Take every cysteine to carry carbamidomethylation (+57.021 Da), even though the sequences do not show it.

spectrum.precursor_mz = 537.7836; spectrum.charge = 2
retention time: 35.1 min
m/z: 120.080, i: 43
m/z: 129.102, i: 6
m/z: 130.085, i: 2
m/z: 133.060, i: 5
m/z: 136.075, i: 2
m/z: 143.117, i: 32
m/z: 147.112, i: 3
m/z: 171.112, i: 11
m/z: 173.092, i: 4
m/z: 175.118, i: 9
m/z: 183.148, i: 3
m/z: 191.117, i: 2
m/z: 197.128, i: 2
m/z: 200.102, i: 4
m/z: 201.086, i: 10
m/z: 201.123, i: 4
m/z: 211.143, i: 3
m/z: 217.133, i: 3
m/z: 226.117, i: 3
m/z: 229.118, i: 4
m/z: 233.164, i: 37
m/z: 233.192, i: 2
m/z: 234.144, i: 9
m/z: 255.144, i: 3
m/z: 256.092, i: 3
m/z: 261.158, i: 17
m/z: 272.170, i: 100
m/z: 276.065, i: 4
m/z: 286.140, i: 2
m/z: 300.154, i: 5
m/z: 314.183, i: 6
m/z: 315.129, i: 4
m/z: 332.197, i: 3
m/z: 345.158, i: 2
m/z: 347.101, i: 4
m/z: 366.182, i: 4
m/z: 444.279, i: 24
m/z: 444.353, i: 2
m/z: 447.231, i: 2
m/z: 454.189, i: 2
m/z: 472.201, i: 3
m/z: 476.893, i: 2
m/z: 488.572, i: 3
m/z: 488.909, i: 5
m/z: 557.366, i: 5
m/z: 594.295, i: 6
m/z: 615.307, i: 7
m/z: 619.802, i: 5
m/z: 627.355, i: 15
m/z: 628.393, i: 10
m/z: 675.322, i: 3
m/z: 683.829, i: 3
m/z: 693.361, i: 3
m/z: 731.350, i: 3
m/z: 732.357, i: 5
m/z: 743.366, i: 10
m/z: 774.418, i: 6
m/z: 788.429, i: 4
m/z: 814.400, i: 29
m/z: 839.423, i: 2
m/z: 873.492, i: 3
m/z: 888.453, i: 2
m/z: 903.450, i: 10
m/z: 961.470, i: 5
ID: LFAQDLDPR (0.99)
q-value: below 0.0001
Organism: Caenorhabditis elegans
Stretches of unproven order: D5-D7
Peak labels: 175.118: y1; 272.170: y2; 615.307: y5; 743.366: y6; 814.400: y7; 961.470: y8; 261.158: b2; 332.197: b3; 255.144: y2-NH3; 314.183: b3-H2O; 233.164: a2; 200.102: int(AQ); 201.123: int(DL-CO); 229.118: int(DL); 315.129: int(AQD); 472.201: int(QDLD); 120.080: imm. F

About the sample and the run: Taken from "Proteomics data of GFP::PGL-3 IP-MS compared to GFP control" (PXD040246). The sample analysed here came from Caenorhabditis elegans. Sample conditions: material: embryos; treatment: heat stress (26 °C); extract: GFP-Trap immunoprecipitation. The peptides result from digestion with trypsin. Instrument: Orbitrap Exploris 480 (fragmentation by HCD).